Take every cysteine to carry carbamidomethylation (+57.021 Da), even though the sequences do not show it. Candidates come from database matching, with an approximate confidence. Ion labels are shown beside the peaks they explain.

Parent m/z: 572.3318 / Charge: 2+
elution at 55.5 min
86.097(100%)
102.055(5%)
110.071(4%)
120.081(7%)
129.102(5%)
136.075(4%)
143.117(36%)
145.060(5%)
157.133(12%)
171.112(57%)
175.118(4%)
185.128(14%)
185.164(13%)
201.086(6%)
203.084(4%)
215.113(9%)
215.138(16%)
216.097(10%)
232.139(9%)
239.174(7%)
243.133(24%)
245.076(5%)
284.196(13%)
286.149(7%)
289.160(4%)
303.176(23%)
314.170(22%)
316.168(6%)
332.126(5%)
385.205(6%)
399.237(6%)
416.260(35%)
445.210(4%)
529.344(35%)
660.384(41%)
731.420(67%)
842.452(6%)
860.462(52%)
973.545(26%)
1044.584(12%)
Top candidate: no reliable match
Observed mass: 1142.649 Da

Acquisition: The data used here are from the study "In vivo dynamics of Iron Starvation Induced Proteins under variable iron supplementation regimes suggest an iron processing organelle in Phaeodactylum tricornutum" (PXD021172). The specimen is from Phaeodactylum tricornutum. The proteins underwent trypsin digestion. Which instrument? Q Exactive Plus.